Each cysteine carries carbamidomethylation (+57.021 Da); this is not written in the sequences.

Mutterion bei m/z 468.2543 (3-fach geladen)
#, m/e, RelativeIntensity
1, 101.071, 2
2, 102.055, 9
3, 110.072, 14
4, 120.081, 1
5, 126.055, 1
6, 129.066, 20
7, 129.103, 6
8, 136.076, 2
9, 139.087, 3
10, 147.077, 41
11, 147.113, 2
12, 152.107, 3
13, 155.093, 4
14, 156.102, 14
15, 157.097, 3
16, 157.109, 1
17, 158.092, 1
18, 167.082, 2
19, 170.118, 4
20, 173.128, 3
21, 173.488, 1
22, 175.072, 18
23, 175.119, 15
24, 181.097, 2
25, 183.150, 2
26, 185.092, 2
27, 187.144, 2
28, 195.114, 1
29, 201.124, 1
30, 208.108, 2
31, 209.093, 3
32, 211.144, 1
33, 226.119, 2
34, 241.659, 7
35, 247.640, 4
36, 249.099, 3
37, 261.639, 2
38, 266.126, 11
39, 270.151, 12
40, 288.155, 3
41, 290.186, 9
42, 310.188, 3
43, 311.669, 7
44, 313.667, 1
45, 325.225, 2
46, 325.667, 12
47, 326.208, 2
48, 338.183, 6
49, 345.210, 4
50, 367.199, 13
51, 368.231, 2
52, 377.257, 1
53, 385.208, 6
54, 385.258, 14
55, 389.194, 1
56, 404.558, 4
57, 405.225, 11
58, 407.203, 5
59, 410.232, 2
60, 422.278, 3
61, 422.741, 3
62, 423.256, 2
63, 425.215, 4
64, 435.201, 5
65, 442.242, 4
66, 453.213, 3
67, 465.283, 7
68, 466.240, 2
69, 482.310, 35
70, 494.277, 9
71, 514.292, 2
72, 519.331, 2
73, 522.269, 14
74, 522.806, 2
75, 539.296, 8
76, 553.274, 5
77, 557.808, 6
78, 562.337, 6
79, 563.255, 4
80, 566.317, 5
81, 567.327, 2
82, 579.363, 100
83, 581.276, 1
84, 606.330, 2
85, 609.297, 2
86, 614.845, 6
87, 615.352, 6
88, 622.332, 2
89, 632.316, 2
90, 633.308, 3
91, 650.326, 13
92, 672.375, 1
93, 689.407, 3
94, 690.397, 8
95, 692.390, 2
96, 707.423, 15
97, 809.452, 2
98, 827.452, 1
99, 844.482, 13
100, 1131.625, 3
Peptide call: SSPSK[+72.0211]HQPPPIR 90%
Formula: C61H99N19O19 | Theoretical neutral mass: 1401.7365 Da | Precursor mass error: +3.3 ppm | Organism: Mus musculus | Neutral mass: 1401.741 Da
Fragment ions: 101.07: imm Q; 110.07: imm H; 147.08: a2; 157.10: SP-CO internal; 157.11: y1-H2O; 158.09: y1-NH3; 167.08: SP-H2O internal; 175.07: b2; 175.12: y1; 183.15: PI-CO internal; 185.09: SP internal; 195.11: PP internal; 211.14: PI internal; 226.12: QP internal; 241.66: y4++; 266.13: HQ internal; 288.16: SK[+72.0211] internal; 290.19: y5++; 310.19: K[+72.0211]H-CO internal; 338.18: K[+72.0211]H internal; 367.20: PSK[+72.0211]-H2O internal; 368.23: y3-NH3; 385.21: PSK[+72.0211] internal; 385.26: y3; 407.20: SK[+72.0211]H-H2O internal; 410.23: y10+++; 422.74: y7++; 425.22: SK[+72.0211]H internal; 465.28: y4-NH3; 466.24: K[+72.0211]HQ internal; 482.31: y4; 514.29: y8-NH3++; 522.27: PSK[+72.0211]H internal; 522.81: y8++; 553.27: SK[+72.0211]HQ internal; 557.81: y9-NH3++; 562.34: y5-NH3; 566.32: y9++; 579.36: y5; 606.33: y10-NH3++; 614.85: y10++; 615.35: y10++ M+1; 650.33: PSK[+72.0211]HQ internal; 690.40: y6-NH3; 707.42: y6; 827.45: y7-NH3; 844.48: y7; 1131.63: y9

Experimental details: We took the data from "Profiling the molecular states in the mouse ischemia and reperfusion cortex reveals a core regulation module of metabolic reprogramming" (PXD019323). Material from Mus musculus was analysed. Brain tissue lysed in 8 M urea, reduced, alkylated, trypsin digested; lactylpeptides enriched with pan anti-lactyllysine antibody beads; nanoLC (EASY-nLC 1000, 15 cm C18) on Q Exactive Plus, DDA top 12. The proteins had been digested by trypsin. Fragment spectra were generated by HCD and measured on Q Exactive Plus.